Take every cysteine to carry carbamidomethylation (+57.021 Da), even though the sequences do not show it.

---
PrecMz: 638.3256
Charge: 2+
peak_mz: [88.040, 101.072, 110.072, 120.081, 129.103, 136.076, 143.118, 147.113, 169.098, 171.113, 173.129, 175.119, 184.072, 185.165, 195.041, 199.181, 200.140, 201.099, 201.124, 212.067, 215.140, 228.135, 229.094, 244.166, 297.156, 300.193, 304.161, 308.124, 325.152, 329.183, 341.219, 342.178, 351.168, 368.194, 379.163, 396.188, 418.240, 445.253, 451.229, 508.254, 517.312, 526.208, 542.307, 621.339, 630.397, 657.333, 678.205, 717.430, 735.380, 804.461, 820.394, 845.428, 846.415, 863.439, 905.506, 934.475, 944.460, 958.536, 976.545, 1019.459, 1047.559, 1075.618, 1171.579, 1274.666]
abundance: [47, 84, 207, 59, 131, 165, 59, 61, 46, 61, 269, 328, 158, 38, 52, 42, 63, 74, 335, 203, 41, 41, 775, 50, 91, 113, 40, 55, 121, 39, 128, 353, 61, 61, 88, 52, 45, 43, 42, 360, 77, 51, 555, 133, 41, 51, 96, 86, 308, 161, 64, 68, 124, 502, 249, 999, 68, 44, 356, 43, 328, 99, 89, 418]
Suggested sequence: NNLAQNIGFER (0.99)
Modified residues: none
Chemical formula: C54H86N18O18
Calculated monoisotopic mass: 1274.6367 Da
Share of listed intensity explained: 52%
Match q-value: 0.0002
Protein: Tripeptidyl aminopeptidase (tap1, A0ABY3YX68)
Organism: Streptomyces rimosus
Peaks accounted for: 175.119 [y1+]; 304.161 [y2+]; 451.229 [y3+]; 508.254 [y4+]; 621.339 [y5+]; 735.380 [y6+]; 368.194 [y6++]; 863.439 [y7+]; 934.475 [y8+]; 1047.559 [y9+]; 229.094 [b2+]; 342.178 [b3+]; 845.428 [y7-H2O+]; 846.415 [y7-NH3+]; 212.067 [b2-NH3+]; 325.152 [b3-NH3+]; 396.188 [b4-NH3+]; 201.099 [a2+]; 143.118 [int IG-CO]; 171.113 [int IG]; 200.140 [int NL-CO]; 228.135 [int NL]; 101.072 [Q immonium]; 120.081 [F immonium]

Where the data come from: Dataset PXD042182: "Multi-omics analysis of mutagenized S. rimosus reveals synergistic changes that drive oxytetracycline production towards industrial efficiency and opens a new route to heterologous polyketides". The sample derives from Streptomyces rimosus subsp. rimosus. Conditions of this sample: material: cells. Digested with trypsin. MS used: Q Exactive HF. Fragment m/z values are singly charged equivalents where a charge could be assigned, and as recorded otherwise.